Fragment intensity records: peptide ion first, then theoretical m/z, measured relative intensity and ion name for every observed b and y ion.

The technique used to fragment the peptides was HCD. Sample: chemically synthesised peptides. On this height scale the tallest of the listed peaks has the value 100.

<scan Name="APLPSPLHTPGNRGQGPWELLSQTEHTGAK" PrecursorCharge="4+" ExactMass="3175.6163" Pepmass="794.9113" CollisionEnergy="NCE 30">
<x>147.113 169.097 275.171 282.181 372.188 376.219 379.234 457.758 479.733 513.278 536.275 642.321 665.006 665.673 702.701 743.368 790.918 834.414 839.445 871.427 872.109 904.460 932.484 933.470 934.475 958.459 965.821 997.006 998.006 1003.516 1053.548 1071.543 1132.064 1182.588</x>
<relInt>19 100 11 49 9 13 5 5 21 15 11 18 20 26 12 35 32 9 8 25 11 35 10 17 8 63 47 34 26 17 33 30 12 9</relInt>
<label>"y1" "b2" "y3" "b3" "y7^2" "y4" "b4" "b9^2" "y9^2" "y5" "y10^2" "y6" "b19^3" "y18^3" "b20^3" "y7" "b16^2" "y23^3" "b17^2" "y8" "y24^3" "y25^3" "b18^2" "y26^3" "b26^3" "y9" "y27^3" "b19^2" "y18^2" "y28^3" "b20^2" "y10" "y21^2" "y22^2"</label>
</scan>

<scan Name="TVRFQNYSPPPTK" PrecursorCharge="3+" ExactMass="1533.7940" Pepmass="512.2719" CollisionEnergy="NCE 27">
<x>147.113 201.123 221.637 248.160 270.163 313.679 316.679 345.213 357.224 373.701 395.211 442.266 455.233 498.749 504.293 516.261 539.319 547.275 595.801 626.351 632.352 667.846 717.380 746.394 789.414 903.457 909.458 996.490</x>
<relInt>3 6 1 1 22 4 3 8 3 12 1 33 13 12 2 1 100 2 1 44 11 14 2 33 5 2 8 4</relInt>
<label>"y1" "b2" "y4^2" "y2" "y5^2" "y6^2" "b5^2" "y3" "b3" "b6^2" "y7^2" "y4" "b7^2" "b8^2" "b4" "y9^2" "y5" "b9^2" "b10^2" "y6" "b5" "y11^2" "y12^2" "b6" "y7" "y8" "b7" "b8"</label>
</scan>

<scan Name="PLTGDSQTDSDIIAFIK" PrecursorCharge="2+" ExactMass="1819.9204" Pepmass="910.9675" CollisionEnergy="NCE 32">
<x>147.113 211.144 260.197 312.192 407.265 478.302 484.240 591.386 1002.437 1021.556 1117.464 1122.604 1230.548 1337.695 1610.791 1723.875</x>
<relInt>52 100 62 39 57 79 27 28 20 22 57 43 44 30 25 19</relInt>
<label>"y1" "b2" "y2" "b3" "y3" "y4" "b5" "y5" "b10" "y9" "b11" "y10" "b12" "y12" "y15" "y16"</label>
</scan>

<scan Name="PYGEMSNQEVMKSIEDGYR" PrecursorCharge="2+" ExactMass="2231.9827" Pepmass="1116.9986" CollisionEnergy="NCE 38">
<x>175.119 261.123 318.145 395.204 447.187 510.231 639.273 752.357 839.389 967.484 1098.525 1197.593 1326.636 1655.769</x>
<relInt>28 17 19 100 33 18 10 9 31 17 25 13 11 2</relInt>
<label>"y1" "b2" "b3" "y3" "b4" "y4" "y5" "y6" "y7" "y8" "y9" "y10" "y11" "y14"</label>
</scan>

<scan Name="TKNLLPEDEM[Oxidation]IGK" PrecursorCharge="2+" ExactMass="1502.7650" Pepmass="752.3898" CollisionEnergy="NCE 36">
<x>147.113 204.134 230.150 317.218 344.193 457.277 464.254 467.713 570.361 593.296 708.323 837.366 934.419 1047.503 1160.587 1274.630</x>
<relInt>6 20 48 17 36 30 15 3 19 13 9 7 100 18 9 5</relInt>
<label>"y1" "y2" "b2" "y3" "b3" "b4" "y4" "y8^2" "b5" "y5" "y6" "y7" "y8" "y9" "y10" "y11"</label>
</scan>

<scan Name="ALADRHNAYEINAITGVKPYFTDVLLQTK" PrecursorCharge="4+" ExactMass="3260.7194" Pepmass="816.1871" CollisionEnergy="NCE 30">
<x>147.113 185.128 248.160 332.680 376.219 389.701 425.220 489.303 506.752 527.294 571.273 602.387 627.815 662.861 664.353 684.836 701.456 720.355 726.909 776.897 778.395 782.406 804.953 827.421 849.433 855.477 905.466 912.019 917.530 947.538 1004.559 1012.496 1026.540 1061.101 1064.599 1125.623 1141.538 1227.662 1254.623 1324.715 1452.810</x>
<relInt>7 10 11 2 10 24 50 12 22 4 100 9 25 9 9 33 7 44 11 7 6 2 6 3 9 24 3 11 8 10 15 6 6 4 6 4 10 4 3 27 3</relInt>
<label>"y1" "b2" "y2" "b6^2" "y3" "b7^2" "b8^2" "y4" "b9^2" "b5" "b10^2" "y5" "b11^2" "y11^2" "b6" "b12^2" "y6" "b13^2" "y12^2" "b14^2" "b7" "b21^3" "y14^2" "b15^2" "b8" "y15^2" "b17^2" "y16^2" "y8" "y17^2" "y18^2" "b9" "y27^3" "y19^2" "y9" "y20^2" "b10" "y10" "b11" "y11" "y12"</label>
</scan>

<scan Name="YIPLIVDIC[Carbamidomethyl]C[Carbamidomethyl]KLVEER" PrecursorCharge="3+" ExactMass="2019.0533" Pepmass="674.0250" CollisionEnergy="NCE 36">
<x>175.119 277.155 304.162 433.204 532.273 547.260 603.802 645.357 661.316 710.850 767.392 773.452 823.934 872.460 933.482 1093.513 1206.597 1321.624 1420.692 1533.776</x>
<relInt>39 18 54 35 49 40 55 61 66 100 86 28 22 26 58 83 41 69 36 7</relInt>
<label>"y1" "b2" "y2" "y3" "y4" "y8^2" "y9^2" "y5" "y10^2" "y11^2" "y12^2" "y6" "y13^2" "y14^2" "y7" "y8" "y9" "y10" "y11" "y12"</label>
</scan>

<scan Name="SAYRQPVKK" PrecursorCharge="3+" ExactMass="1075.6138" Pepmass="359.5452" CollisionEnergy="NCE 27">
<x>147.113 159.076 236.168 275.208 303.653 352.180 374.276 378.248 459.780 471.329 478.241 495.298 606.299 802.421</x>
<relInt>21 18 6 12 5 2 3 7 100 12 5 36 5 3</relInt>
<label>"y1" "b2" "y4^2" "y2" "b5^2" "b6^2" "y3" "y6^2" "y7^2" "y4" "b4" "y8^2" "b5" "b7"</label>
</scan>

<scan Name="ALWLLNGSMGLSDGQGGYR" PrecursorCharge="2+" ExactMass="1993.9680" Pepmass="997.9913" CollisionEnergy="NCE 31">
<x>175.119 185.128 338.182 371.208 395.204 452.225 484.292 580.284 597.376 637.305 752.332 756.349 839.364 855.472 952.448 1009.470 1140.510 1227.542 1284.564 1398.607 1511.691 1624.775</x>
<relInt>13 13 3 100 4 16 36 3 8 75 12 2 37 2 12 57 33 25 54 77 45 13</relInt>
<label>"y1" "b2" "y2" "b3" "y3" "y4" "b4" "y5" "b5" "y6" "y7" "y15^2" "y8" "b8" "y9" "y10" "y11" "y12" "y13" "y14" "y15" "y16"</label>
</scan>

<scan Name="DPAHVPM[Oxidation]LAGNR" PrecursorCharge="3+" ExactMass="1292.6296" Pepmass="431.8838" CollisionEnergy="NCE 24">
<x>175.119 209.114 213.087 260.629 265.656 284.124 289.162 309.156 339.174 346.183 382.673 387.700 417.220 421.183 437.234 439.215 474.734 505.764 520.251 530.305 541.282 589.809 617.304 677.340 764.340 774.393 873.461 877.424</x>
<relInt>7 6 6 2 3 2 3 28 1 89 64 33 100 11 5 17 4 3 37 61 10 2 4 6 37 14 3 8</relInt>
<label>"y1" "y4^2" "b2" "b5^2" "y5^2" "b3" "y2" "b6^2" "y6^2" "y3" "b7^2" "y7^2" "y4" "b4" "y8^2" "b8^2" "b9^2" "y9^2" "b5" "y5" "y10^2" "y11^2" "b6" "y6" "b7" "y7" "y8" "b8"</label>
</scan>

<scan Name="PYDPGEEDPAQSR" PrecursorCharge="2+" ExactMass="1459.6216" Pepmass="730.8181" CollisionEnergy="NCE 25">
<x>175.119 261.123 262.151 376.150 390.210 461.247 473.203 494.720 530.225 543.247 558.299 600.760 659.267 673.326 682.292 788.310 802.369 903.337 931.412 988.433 1071.427 1085.486 1199.485 1200.513 1286.517 1363.576</x>
<relInt>1 20 3 100 1 1 2 1 2 41 42 30 6 8 2 4 10 13 3 6 1 73 1 22 1 4</relInt>
<label>"y1" "b2" "y2" "b3" "y3" "y4" "b4" "y9^2" "b5" "y10^2" "y5" "y11^2" "b6" "y6" "y12^2" "b7" "y7" "b8" "y8" "y9" "b10" "y10" "b11" "y11" "b12" "y12"</label>
</scan>

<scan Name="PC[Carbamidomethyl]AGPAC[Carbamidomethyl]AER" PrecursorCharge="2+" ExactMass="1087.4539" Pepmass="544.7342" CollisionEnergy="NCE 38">
<x>175.119 258.091 329.128 352.163 535.229 703.319 760.341 831.378 991.408</x>
<relInt>22 43 15 8 11 35 57 100 73</relInt>
<label>"y1" "b2" "b3" "y6^2" "y4" "y6" "y7" "y8" "y9"</label>
</scan>